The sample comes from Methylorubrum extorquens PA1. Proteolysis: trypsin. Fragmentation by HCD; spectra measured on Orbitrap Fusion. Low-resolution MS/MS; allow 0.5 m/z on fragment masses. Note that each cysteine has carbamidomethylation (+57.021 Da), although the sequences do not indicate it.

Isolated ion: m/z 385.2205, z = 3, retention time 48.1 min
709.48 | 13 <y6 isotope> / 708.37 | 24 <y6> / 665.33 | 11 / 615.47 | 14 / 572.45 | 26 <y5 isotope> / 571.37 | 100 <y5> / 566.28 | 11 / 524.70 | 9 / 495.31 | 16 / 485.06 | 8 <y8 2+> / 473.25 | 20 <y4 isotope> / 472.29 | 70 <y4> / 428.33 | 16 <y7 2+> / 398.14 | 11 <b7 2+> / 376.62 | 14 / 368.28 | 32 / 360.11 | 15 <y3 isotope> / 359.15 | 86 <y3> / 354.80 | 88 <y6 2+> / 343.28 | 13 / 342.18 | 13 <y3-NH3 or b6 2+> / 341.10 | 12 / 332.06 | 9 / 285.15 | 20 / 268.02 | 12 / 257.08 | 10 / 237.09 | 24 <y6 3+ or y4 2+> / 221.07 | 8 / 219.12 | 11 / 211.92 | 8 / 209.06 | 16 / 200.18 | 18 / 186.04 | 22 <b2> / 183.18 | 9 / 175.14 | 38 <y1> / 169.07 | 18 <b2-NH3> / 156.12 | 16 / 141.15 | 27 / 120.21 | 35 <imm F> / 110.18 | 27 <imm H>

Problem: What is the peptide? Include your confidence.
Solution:
* ANLFHVLPSR - 0.99

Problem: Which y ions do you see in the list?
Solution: y1, y3, y4, y5, y6, y7 and y8.

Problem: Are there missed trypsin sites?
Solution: No, none.

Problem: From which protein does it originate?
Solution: ABC transporter substrate-binding protein (KEC54_10440, A0AAX3WK53), residues 172 to 181; the same sequence is also encoded elsewhere (other genes: 2).